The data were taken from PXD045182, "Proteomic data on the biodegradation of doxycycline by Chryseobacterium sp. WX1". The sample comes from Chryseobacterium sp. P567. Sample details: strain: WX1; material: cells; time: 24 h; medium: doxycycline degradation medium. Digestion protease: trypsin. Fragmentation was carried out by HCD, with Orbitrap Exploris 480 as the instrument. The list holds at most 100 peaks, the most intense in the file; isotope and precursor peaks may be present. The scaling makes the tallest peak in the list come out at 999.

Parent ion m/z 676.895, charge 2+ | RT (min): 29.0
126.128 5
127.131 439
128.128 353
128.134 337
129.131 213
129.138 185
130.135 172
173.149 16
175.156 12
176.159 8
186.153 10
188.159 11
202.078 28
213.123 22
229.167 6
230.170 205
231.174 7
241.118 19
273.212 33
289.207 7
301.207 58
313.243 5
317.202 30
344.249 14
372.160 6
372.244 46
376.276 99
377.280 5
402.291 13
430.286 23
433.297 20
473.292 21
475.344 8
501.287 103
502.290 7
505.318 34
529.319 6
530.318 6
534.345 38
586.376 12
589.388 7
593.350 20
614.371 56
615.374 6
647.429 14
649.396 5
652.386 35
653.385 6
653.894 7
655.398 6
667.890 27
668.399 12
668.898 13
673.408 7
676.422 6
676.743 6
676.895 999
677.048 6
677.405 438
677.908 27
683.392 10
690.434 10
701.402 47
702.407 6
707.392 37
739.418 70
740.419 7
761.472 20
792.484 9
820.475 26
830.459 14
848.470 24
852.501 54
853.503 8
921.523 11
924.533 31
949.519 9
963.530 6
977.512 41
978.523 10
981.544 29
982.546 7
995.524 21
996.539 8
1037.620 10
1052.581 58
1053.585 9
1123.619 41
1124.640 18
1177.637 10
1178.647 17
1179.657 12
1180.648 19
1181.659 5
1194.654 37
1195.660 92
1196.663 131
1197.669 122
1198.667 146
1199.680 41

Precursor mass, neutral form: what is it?
Using (m/z − 1.00728) × 2, the mass is 1351.775 Da.

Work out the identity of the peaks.
y1+ 376.276, y2+ 505.318, y3+ 652.386, y4+ 739.418, y5+ 852.501, y6+ 981.544, y7+ 1052.581, b1+ 301.207, b2+ 372.244, b3+ 501.287, b4+ 614.371, b5+ 701.402, b6+ 848.470, b7+ 977.512, y6-H2O+ 963.530, b5-H2O+ 683.392, b6-H2O+ 830.459, a1+ 273.212, a2+ 344.249, a3+ 473.292, a4+ 586.376, a5+ 673.408, a6+ 820.475, a7+ 949.519, precursor-H2O++ 667.890, precursor++ 676.895, cleaved tag 230.170, tag reporter 126.128, tag reporter 127.131, tag reporter 128.128, tag reporter 128.134, tag reporter 129.131, tag reporter 129.138, tag reporter 130.135, cleaved tag 13C 231.174, y1+ 13C 377.280, b3+ 13C 502.290, b4+ 13C 615.374, y3+ 13C 653.385, b5+ 13C 702.407, y4+ 13C 740.419, y5+ 13C 853.503, b7+ 13C 978.523, y6+ 13C 982.546, y7+ 13C 1053.585

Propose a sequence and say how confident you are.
{"[+229.1629]-AAELSFEK[+229.1629]": 0.99}

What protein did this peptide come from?
OsmC family peroxiredoxin (EU348_11915, A0A411DNA5, Chryseobacterium indologenes), residues 107 to 114.